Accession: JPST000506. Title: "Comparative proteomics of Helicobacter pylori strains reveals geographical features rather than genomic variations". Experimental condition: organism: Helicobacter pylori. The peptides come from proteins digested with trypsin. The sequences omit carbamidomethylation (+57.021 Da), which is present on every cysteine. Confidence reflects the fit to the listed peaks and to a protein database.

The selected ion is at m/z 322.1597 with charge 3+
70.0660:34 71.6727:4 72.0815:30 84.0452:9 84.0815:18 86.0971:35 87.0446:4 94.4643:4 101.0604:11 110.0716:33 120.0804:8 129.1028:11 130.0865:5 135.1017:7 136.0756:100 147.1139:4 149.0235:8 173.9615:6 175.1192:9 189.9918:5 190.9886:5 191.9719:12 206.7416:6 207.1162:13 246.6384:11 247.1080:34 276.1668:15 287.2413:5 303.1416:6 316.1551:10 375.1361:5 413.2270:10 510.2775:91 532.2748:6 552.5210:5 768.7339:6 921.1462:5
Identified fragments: imm(P) at 70.0660, imm(Q-NH3) at 84.0452, imm(H) at 110.0716, imm(Y) at 136.0756, y1 at 175.1192, y3^2 at 207.1162, y4-H2O^2 at 246.6384, y2 at 276.1668, precursor-H2O^3 at 316.1551, y3 at 413.2270, y4 at 510.2775
Proposed sequence: QYYPHTR
Confidence: highly likely, 90%
Modified residues: none | Molecular formula: C44H61N13O12 | Calculated mass: 963.4563 Da | Mass error: +1.0 ppm | Share of listed intensity explained: 57% | Source protein: Uncharacterized protein HP_0396 (HP_0396, O25157) | Protein positions: 481-487 | Taxon: Helicobacter pylori | Residues the ladder does not order: Q1-Y3